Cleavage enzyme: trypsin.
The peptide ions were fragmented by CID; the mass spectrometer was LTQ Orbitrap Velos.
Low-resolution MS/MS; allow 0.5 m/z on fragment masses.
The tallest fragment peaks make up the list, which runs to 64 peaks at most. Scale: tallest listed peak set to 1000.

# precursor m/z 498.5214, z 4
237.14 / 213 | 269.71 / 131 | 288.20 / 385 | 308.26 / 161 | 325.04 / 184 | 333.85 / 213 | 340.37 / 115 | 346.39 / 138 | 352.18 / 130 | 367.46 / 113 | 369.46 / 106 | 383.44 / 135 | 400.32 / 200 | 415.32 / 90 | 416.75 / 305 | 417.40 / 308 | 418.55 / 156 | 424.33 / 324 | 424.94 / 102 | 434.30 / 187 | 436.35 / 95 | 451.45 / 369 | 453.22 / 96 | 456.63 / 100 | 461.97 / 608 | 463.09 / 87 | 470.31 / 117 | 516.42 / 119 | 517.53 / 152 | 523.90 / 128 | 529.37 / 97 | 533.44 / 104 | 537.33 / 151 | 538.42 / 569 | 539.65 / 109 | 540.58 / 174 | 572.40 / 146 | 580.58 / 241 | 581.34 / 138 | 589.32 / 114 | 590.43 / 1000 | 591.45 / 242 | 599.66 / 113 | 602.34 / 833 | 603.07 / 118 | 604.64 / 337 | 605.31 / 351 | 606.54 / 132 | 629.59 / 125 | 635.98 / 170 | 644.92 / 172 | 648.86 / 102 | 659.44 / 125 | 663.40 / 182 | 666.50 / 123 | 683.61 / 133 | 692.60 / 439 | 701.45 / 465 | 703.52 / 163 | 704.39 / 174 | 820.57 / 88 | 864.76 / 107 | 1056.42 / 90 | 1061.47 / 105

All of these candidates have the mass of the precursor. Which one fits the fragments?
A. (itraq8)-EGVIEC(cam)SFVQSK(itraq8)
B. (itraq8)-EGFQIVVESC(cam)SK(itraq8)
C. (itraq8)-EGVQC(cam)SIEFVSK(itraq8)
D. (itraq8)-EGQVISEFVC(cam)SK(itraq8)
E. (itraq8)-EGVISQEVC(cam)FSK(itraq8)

Answer: A

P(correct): 99%
Fragment assignments: y4(2+) at 383.44; b1 at 434.30; y1 at 451.45; y2 at 538.42; b7(2+) at 540.58; b3-18 at 572.40; y7(2+) at 580.58; b3 at 590.43; b3 iso1 at 591.45; y8(2+) at 644.92; b9(2+) at 663.40; y3 at 666.50; y9(2+) at 701.45; b4 at 703.52